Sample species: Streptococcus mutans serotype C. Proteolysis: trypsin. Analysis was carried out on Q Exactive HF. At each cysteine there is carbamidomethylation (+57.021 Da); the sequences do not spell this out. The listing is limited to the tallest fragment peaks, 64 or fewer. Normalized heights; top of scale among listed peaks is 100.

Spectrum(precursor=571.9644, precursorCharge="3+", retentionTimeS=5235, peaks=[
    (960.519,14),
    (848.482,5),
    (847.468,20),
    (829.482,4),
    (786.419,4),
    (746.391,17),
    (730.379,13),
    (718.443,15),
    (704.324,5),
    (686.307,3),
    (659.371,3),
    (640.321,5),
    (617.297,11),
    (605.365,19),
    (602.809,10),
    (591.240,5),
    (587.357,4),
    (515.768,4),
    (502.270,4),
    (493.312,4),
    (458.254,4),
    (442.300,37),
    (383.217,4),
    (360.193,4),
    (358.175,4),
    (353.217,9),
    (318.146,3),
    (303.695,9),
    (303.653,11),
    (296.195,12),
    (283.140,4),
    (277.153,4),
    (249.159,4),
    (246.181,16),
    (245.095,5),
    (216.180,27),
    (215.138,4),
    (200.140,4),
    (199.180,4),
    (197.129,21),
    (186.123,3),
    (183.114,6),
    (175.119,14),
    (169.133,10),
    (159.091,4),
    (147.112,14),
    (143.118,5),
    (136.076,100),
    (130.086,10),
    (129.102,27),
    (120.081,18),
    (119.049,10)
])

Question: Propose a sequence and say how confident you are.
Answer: LGM(ox)ASDLYEIYPVVK (0.99)

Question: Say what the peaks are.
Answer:
y1-H2O: 129.102
y1-NH3: 130.086
immonium Y: 136.076
a2: 143.118
y1: 147.112
internal PV-CO: 169.133
internal PV: 197.129
y2: 246.181
internal LY-CO: 249.159
internal LY: 277.153
internal PVV: 296.195
b3: 318.146
y4: 442.300
b6: 591.240
y5: 605.365
b7-H2O: 686.307
b7: 704.324
y6: 718.443
y7-H2O: 829.482